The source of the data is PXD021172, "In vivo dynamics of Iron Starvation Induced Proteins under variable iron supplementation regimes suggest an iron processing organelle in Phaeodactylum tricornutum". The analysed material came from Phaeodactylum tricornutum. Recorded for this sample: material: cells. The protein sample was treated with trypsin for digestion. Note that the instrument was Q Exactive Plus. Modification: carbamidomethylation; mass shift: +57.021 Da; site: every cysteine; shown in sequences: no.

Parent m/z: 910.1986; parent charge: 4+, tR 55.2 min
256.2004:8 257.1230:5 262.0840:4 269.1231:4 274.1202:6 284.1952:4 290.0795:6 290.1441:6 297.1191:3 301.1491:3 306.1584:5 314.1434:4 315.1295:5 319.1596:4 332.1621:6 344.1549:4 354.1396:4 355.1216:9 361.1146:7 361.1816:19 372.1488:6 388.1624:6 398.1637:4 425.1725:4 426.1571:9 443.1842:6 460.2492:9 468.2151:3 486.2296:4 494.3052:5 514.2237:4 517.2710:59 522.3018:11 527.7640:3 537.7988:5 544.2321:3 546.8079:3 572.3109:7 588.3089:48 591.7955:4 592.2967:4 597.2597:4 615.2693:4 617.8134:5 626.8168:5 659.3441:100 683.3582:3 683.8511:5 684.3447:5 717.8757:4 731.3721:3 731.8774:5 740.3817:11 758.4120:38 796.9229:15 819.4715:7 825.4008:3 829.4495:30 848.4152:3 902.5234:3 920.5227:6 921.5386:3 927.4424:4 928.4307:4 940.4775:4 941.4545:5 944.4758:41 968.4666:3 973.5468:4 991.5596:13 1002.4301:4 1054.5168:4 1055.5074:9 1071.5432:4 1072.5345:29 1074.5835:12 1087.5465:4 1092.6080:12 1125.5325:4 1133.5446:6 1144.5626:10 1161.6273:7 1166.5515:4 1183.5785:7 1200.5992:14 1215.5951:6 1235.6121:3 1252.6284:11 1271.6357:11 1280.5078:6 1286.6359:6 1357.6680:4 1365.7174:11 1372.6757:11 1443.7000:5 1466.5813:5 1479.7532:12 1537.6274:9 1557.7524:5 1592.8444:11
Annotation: y2 +DR at 290.1441; y3 +A at 361.1816; y4 +V at 460.2492; y5 +G at 517.2710; y6 +A at 588.3089; y7 +A at 659.3441; y8 +V at 758.4120; y9 +A at 829.4495; y10 +D at 944.4758; y11 +Q at 1072.5345; y12 +Q at 1200.5992; y13 +A at 1271.6357; y14 +T at 1372.6757; y15 +A at 1443.7000; y16 +N at 1557.7524; b5 at 522.3018; b8 +PSL at 819.4715; b9 +T at 920.5227; b10 +A at 991.5596; b11 +T at 1092.6080; b11++ at 546.8079; b12 +C at 1252.6284; b12++ at 626.8168; b13 +L at 1365.7174; b13++ at 683.3582; b14 +N at 1479.7532; b14++ at 740.3817; b15 +L at 1592.8444; b15++ at 796.9229; b17++ +CE at 941.4545; b21++ at 1133.5446; y3-NH3 at 344.1549; y10-NH3 at 927.4424; y11-H2O at 1054.5168; y11-NH3 at 1055.5074; y11-H2O++ at 527.7640; y12-NH3 at 1183.5785; y12-H2O++ at 591.7955; b10-H2O at 973.5468; b11-H2O at 1074.5835; b11-H2O++ at 537.7988; b12-H2O++ at 617.8134; b14-H2O++ at 731.3721; b14-NH3++ at 731.8774; b18-NH3++ at 968.4666; a5 at 494.3052; internal QQ at 257.1230; internal TC at 262.0840; internal CL at 274.1202; internal CE at 290.0795; internal TAQ at 301.1491; internal AQN at 314.1434; internal QDA at 315.1295; internal CEA at 361.1146; internal QQD at 372.1488; internal CLN at 388.1624; internal EAQN at 443.1842; y12-H2O++ M+1 at 592.2967
Hits:
1. LLSAHPSLTATCLNLCEAQNATAQQDAVAAGVADR (prob. 0.99)
Mods: only the fixed ones | Formula: C150H249N47O54S2 | Calculated monoisotopic mass: 3636.7624 Da | Precursor error: +0.8 ppm | Intensity explained: 78% | Protein: Methyltransferase domain-containing protein (PTTT1_LOCUS41495, A0A8J9SFU0) | Protein's organism: Phaeodactylum tricornutum | Observed mass: 3636.765 Da